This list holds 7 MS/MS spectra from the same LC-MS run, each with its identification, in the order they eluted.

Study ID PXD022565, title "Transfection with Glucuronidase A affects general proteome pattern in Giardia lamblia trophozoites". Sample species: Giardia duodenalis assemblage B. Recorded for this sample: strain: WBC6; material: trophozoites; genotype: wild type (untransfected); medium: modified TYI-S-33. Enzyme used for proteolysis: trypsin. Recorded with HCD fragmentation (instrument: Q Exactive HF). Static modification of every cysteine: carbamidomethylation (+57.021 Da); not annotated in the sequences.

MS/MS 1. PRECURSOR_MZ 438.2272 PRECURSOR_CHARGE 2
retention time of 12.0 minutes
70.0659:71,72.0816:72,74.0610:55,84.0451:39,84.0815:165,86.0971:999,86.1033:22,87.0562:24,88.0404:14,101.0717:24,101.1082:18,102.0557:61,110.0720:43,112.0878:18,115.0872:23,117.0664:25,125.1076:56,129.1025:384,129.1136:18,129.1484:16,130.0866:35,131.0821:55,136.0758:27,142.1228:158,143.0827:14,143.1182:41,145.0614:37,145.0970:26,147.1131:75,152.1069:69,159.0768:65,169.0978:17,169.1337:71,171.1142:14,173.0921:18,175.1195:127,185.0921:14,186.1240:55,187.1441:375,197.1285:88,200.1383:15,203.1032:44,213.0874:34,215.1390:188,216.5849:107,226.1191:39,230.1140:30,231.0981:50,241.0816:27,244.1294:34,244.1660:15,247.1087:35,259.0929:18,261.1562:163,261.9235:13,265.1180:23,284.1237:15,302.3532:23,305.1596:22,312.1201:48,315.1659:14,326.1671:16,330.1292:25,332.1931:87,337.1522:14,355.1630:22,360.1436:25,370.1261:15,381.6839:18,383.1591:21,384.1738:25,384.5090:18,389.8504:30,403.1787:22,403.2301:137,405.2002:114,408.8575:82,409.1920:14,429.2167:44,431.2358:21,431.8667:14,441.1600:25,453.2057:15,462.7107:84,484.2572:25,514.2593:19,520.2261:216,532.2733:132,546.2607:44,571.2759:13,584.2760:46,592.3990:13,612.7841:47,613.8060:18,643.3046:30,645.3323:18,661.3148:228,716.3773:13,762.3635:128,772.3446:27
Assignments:
147.1131	y1+ +K
261.1562	y2+ +N
332.1931	y3+ +A
403.2301	y4+ +A
532.2733	y5+ +E
661.3148	y6+ +E
762.3635	y7+ +T
381.6839	y7++
215.1390	b2+ +LT
129.1025	y1-H2O+
130.0866	y1-NH3+
244.1294	y2-NH3+
315.1659	y3-NH3+
514.2593	y5-H2O+
643.3046	y6-H2O+
197.1285	b2-H2O+
187.1441	a2+
115.0872	internal AA-CO
143.0827	internal AA
203.1032	internal TE-CO
213.0874	internal TE-H2O
231.0981	internal TE
241.0816	internal EE-H2O
259.0929	internal EE
312.1201	internal EEA-H2O
330.1292	internal EEA
74.0610	immonium T
84.0451	immonium E-H2O
84.0815	immonium K-NH3
86.0971	immonium L/I
87.0562	immonium N
101.1082	immonium K
102.0557	immonium E
Interpretation: LTEEAANK 99%
Mods: none; From protein: Protein 21.1 (QR46_0672, A0A132NZ59); Residues: 168-175; Species: Giardia duodenalis; Observed mass: 874.440 Da

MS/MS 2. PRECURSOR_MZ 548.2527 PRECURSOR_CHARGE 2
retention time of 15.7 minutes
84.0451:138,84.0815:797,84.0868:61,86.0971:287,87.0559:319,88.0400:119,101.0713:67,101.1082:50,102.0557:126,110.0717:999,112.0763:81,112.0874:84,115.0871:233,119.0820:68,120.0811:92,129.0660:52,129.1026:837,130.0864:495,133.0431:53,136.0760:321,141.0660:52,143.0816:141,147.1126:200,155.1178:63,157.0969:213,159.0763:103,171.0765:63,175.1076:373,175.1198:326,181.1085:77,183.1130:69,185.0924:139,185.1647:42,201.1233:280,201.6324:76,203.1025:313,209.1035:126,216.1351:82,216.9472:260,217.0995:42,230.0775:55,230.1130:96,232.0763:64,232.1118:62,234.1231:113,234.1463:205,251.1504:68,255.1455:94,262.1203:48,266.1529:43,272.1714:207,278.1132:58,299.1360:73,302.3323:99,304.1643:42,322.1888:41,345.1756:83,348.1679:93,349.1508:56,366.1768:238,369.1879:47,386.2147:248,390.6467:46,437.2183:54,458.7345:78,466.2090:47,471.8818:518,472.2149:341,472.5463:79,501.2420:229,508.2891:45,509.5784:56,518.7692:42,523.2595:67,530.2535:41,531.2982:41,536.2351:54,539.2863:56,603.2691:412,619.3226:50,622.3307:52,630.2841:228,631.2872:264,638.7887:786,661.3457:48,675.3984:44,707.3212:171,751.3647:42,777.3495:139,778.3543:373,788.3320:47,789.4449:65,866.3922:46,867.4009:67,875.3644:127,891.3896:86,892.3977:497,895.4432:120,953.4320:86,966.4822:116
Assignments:
175.1198	y1+ +R
508.2891	y4+ +AYV
622.3307	y5+ +N
751.3647	y6+ +E
866.3922	y7+ +D
953.4320	y8+ +S
143.0816	b2+ +AA
230.1130	b3+ +S
115.0871	a2+
84.0451	immonium E-H2O
87.0559	immonium N
88.0400	immonium D
102.0557	immonium E
112.0874	immonium R-NH3
136.0760	immonium Y
Interpretation: AASDENAYVR 90%
Mods: none; Observed mass: 1094.491 Da

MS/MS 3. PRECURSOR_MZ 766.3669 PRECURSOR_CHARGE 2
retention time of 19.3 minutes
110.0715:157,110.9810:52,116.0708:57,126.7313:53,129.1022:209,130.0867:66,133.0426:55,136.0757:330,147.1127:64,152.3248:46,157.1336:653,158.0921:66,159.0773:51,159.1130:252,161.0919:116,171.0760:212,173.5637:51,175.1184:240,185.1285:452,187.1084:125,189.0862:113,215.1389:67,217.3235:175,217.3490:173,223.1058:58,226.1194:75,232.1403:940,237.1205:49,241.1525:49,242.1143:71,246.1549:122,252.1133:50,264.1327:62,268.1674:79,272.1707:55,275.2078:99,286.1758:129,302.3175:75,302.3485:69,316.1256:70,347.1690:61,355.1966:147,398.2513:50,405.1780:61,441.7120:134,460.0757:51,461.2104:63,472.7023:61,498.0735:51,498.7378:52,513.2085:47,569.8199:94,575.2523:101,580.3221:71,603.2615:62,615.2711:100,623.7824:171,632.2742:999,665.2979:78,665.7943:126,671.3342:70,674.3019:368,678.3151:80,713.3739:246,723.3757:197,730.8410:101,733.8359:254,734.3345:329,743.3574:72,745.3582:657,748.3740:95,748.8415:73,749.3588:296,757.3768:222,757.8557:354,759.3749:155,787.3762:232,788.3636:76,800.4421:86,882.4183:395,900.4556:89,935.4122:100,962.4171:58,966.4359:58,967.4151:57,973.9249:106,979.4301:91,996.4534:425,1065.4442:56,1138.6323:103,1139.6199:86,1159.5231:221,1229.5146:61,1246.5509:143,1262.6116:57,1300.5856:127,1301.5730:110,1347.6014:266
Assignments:
175.1184	y1+ +R
232.1403	y2+ +G
347.1690	y3+ +D
461.2104	y4+ +N
575.2523	y5+ +N
632.2742	y6+ +G
745.3582	y7+ +L
882.4183	y8+ +H
441.7120	y8++
996.4534	y9+ +N
498.7378	y9++
1159.5231	y10+ +Y
1246.5509	y11+ +S
623.7824	y11++
1347.6014	y12+ +T
674.3019	y12++
730.8410	y13++ +I
185.1285	b2+ +AI
286.1758	b3+ +T
787.3762	b7+
900.4556	b8+ +L
1300.5856	b12+
158.0921	y1-NH3+
979.4301	y9-NH3+
615.2711	y11-NH3++
665.2979	y12-H2O++
665.7943	y12-NH3++
268.1674	b3-H2O+
355.1966	b4-H2O+
157.1336	a2+
759.3749	a7+
757.8557	precursor-NH3++
161.0919	internal TS-CO
171.0760	internal TS-H2O
189.0862	internal TS
215.1389	internal IT
110.0715	immonium H
136.0757	immonium Y
Interpretation: AITSYNHLGNNDGR 99%
Mods: none; From protein: inositol-3-phosphate synthase (QR46_3245, A0A132NRZ8); Residues: 345-358; Species: Giardia duodenalis; Observed mass: 1530.719 Da

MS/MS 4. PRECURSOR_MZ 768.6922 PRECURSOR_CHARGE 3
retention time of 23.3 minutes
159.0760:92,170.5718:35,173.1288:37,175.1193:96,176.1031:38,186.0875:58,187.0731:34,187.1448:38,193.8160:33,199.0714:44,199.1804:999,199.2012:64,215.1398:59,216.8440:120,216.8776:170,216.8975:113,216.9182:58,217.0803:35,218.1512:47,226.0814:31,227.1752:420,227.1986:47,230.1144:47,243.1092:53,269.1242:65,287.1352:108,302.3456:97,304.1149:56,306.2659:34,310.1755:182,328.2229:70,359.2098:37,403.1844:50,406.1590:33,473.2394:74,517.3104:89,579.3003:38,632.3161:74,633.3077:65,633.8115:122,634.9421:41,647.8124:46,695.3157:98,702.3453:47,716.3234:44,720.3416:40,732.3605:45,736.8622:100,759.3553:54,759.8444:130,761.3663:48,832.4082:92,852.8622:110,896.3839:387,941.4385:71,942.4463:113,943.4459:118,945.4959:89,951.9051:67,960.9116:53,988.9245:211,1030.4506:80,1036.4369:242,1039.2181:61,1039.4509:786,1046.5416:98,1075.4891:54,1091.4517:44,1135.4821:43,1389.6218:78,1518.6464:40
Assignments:
310.1755	y2+ +YK
473.2394	y3+ +Y
702.3453	y5+ +TQ
1389.6218	y11+
695.3157	y11++
759.8444	y12++ +E
852.8622	y14++ +GE
896.3839	y15++ +S
988.9245	y17++ +GQ
1039.4509	y18++ +T
227.1752	b2+ +LI
328.2229	b3+ +T
951.9051	y16-NH3++
1030.4506	y18-H2O++
199.1804	a2+
159.0760	internal TG
186.0875	internal GQ
187.1448	internal IT-CO
199.0714	internal ES-H2O
215.1398	internal IT
217.0803	internal ES
230.1144	internal TQ
269.1242	internal TGQ-H2O
287.1352	internal TGQ
Interpretation: LITGQSGEEGESERETQYYK 90%
Mods: none; Observed mass: 2303.055 Da

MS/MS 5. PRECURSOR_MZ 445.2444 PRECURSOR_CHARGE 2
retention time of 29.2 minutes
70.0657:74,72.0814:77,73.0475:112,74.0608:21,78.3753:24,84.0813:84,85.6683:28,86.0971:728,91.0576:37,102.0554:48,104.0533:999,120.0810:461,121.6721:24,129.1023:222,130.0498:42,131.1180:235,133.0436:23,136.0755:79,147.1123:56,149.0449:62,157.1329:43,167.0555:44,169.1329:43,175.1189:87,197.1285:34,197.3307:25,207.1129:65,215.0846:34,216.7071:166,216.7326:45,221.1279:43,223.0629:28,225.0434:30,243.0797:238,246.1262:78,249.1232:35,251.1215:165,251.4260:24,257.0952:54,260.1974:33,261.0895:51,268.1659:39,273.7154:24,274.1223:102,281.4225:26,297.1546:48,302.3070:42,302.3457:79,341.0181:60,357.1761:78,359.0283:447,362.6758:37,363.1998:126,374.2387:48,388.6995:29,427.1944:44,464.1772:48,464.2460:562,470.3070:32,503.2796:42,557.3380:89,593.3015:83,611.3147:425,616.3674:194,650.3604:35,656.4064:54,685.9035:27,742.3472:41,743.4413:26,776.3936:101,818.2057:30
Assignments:
147.1123	y1+ +K
260.1974	y2+ +L
374.2387	y3+ +N
503.2796	y4+ +E
616.3674	y5+ +L
776.3936	y6+ +C
388.6995	y6++
274.1223	b2+ +LC
129.1023	y1-H2O+
246.1262	a2+
84.0813	immonium K-NH3
86.0971	immonium L/I
102.0554	immonium E
133.0436	immonium C(cam)
Interpretation: LCLENLK 99%
Mods: only the fixed ones; From protein: Translation initiation inhibitor (QR46_3477, A0A132NR49); Residues: 48-54; Species: Giardia duodenalis; Observed mass: 888.474 Da
Further peaks fit a co-eluting peptide: FSVSPVVR, charge 2, m/z 445.76; its peaks: y1+ 175.1189, y4+ 470.3070, y5+ 557.3380, y6+ 656.4064, y7+ 743.4413

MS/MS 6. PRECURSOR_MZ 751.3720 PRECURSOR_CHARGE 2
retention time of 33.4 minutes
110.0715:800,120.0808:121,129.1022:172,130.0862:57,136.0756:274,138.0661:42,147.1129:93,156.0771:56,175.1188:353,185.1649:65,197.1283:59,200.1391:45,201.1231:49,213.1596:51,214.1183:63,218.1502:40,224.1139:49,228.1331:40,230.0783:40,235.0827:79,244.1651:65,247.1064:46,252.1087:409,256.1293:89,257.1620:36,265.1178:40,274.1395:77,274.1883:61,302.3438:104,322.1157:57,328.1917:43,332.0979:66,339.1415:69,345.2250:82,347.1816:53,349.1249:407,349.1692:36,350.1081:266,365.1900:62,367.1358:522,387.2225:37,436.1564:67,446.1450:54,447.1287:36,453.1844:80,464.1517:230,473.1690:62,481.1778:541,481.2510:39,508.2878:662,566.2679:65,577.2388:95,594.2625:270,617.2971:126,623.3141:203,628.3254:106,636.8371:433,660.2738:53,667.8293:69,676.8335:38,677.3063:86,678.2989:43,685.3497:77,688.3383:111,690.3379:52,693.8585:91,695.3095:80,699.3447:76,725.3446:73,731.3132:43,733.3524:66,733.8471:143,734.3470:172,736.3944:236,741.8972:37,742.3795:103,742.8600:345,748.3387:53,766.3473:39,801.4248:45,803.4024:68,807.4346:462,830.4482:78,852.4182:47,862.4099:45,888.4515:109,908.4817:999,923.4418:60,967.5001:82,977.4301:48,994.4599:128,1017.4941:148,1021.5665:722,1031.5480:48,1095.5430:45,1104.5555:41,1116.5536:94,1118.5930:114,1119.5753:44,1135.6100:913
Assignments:
175.1188	y1+ +R
274.1883	y2+ +V
345.2250	y3+ +A
508.2878	y4+ +Y
623.3141	y5+ +D
736.3944	y6+ +L
807.4346	y7+ +A
908.4817	y8+ +T
1021.5665	y9+ +L
1135.6100	y10+ +N
636.8371	y11++ +H
693.8585	y12++ +N
230.0783	b2+ +DN
367.1358	b3+ +H
481.1778	b4+ +N
594.2625	b5+ +L
695.3095	b6+ +T
766.3473	b7+ +A
994.4599	b9+ +LD
257.1620	y2-NH3+
1118.5930	y10-NH3+
628.3254	y11-NH3++
685.3497	y12-NH3++
349.1249	b3-H2O+
350.1081	b3-NH3+
464.1517	b4-NH3+
577.2388	b5-NH3+
677.3063	b6-H2O+
748.3387	b7-H2O+
862.4099	b8-NH3+
977.4301	b9-NH3+
339.1415	a3+
453.1844	a4+
566.2679	a5+
742.8600	precursor-NH3++
200.1391	internal NL-CO
224.1139	internal NH-CO
228.1331	internal NL
252.1087	internal NH
365.1900	internal HNL
110.0715	immonium H
136.0756	immonium Y
Interpretation: DNHNLTALDYAVR 99%
Mods: none; From protein: Protein 21.1 (QR46_3040, A0A132NS83); Residues: 167-179; Species: Giardia duodenalis; Observed mass: 1500.729 Da

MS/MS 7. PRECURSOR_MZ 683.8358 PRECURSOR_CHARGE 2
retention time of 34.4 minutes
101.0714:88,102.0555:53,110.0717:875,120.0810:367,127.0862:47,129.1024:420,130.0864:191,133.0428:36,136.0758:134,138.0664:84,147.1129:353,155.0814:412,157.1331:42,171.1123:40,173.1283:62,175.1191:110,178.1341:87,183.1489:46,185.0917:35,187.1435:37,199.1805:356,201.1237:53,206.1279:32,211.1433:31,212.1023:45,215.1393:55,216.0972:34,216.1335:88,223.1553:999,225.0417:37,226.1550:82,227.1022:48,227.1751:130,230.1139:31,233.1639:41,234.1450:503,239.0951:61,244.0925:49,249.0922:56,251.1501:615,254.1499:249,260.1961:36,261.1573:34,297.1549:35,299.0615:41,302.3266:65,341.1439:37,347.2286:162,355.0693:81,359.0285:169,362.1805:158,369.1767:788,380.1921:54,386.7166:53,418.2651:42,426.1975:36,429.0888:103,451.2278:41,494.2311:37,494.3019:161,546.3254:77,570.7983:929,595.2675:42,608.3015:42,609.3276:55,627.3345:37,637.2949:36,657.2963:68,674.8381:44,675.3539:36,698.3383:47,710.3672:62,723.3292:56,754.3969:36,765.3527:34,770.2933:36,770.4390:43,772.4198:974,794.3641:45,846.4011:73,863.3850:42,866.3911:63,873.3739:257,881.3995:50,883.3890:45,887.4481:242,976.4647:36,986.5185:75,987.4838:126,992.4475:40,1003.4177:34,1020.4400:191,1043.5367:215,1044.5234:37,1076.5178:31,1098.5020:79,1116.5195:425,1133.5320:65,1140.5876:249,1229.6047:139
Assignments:
147.1129	y1+ +K
234.1450	y2+ +S
347.2286	y3+ +L
494.3019	y4+ +F
609.3276	y5+ +D
710.3672	y6+ +T
987.4838	y8+ +NY
1116.5195	y9+ +E
1229.6047	y10+ +I
251.1501	b2+ +HI
380.1921	b3+ +E
494.2311	b4+ +N
657.2963	b5+ +Y
873.3739	b7+ +TD
1020.4400	b8+ +F
1133.5320	b9+ +L
129.1024	y1-H2O+
130.0864	y1-NH3+
216.1335	y2-H2O+
1098.5020	y9-H2O+
362.1805	b3-H2O+
1003.4177	b8-NH3+
223.1553	a2+
992.4475	a8+
674.8381	precursor-H2O++
173.1283	internal LS-CO
201.1237	internal LS
216.0972	internal EN-CO
233.1639	internal FL-CO
244.0925	internal EN
261.1573	internal FL
102.0555	immonium E
110.0717	immonium H
120.0810	immonium F
136.0758	immonium Y
Interpretation: HIENYTDFLSK 99%
Mods: none; From protein: Pyruvate kinase (QR46_2469, A0A132NTY8); Residues: 258-268; Species: Giardia duodenalis; Observed mass: 1365.657 Da
Further peaks fit a co-eluting peptide: ILPGVDPEGAASIK, charge 2, m/z 683.88; its peaks: b2+ 227.1751, y2+ 260.1961, y4+ 418.2651, y6+ 546.3254, y8+ 772.4198, y9+ 887.4481, y10+ 986.5185, y11+ 1043.5367, y12+ 1140.5876